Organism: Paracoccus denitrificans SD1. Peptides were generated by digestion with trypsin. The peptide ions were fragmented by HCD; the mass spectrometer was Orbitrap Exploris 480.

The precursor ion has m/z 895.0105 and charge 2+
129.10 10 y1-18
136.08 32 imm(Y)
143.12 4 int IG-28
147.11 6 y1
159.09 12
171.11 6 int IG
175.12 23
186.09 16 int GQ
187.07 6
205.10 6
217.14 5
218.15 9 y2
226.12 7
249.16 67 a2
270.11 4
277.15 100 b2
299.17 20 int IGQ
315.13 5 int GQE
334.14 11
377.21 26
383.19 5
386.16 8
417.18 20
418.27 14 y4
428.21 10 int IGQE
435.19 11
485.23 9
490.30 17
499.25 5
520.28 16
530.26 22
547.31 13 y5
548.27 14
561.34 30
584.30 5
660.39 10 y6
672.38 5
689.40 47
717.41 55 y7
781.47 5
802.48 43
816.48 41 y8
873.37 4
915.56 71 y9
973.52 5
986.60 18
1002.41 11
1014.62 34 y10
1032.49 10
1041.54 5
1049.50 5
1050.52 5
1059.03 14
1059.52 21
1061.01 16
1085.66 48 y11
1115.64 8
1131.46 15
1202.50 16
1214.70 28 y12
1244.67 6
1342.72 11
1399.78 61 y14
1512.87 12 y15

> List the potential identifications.
LYIGQEAVVVGLESIAK 99%

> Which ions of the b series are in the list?
b2.

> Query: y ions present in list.
y1, y2, y4, y5, y6, y7, y8, y9, y10, y11, y12, y14 and y15.